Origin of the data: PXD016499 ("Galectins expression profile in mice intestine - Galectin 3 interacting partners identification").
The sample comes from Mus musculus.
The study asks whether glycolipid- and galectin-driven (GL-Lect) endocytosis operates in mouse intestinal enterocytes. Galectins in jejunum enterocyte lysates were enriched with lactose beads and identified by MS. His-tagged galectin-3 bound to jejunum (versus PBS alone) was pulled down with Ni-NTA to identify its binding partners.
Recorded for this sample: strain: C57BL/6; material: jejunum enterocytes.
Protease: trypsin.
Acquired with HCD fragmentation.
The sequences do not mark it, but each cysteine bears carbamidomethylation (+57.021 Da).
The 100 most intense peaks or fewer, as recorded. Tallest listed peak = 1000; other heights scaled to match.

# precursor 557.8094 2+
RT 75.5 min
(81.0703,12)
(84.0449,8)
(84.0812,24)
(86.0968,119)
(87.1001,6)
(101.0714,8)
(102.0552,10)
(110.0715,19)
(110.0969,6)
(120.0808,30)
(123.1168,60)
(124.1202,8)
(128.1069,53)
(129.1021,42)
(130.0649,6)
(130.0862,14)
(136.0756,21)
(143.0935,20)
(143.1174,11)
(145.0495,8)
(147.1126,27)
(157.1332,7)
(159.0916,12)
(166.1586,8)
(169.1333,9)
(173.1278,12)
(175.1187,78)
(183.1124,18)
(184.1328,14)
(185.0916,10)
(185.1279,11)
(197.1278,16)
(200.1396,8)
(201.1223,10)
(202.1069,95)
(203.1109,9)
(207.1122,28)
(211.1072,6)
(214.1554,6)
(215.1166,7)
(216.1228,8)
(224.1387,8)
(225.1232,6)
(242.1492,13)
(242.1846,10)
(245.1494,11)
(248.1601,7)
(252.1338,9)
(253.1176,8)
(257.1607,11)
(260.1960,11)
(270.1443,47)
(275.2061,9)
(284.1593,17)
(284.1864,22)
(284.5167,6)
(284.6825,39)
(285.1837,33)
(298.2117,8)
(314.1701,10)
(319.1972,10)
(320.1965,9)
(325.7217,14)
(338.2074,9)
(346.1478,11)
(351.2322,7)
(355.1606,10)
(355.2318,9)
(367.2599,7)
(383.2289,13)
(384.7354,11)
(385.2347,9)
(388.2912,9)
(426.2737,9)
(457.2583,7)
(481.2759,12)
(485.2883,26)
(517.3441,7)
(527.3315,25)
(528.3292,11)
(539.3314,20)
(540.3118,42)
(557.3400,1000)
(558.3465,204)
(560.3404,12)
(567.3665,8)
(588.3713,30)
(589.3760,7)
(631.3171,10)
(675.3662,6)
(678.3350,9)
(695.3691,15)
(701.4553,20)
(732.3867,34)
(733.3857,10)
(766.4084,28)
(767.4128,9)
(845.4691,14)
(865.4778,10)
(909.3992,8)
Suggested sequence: [Acetyl]-LNIGDLQATK
Assignment confidence: moderate
Neutral mass: 1113.604 Da
Peaks accounted for:
mz,ion
147.1126,y1
248.1601,y2
319.1972,y3
560.3404,y5
675.3662,y6
732.3867,y7
845.4691,y8
270.1443,b2
383.2289,b3
129.1021,y1-H2O
130.0862,y1-NH3
252.1338,b2-H2O
253.1176,b2-NH3
128.1069,a1
242.1492,a2
355.2318,a3
84.0449,immonium Q-NH3
84.0812,immonium K-NH3
86.0968,immonium L/I
101.0714,immonium Q
87.1001,immonium L/I isotope
733.3857,y7 isotope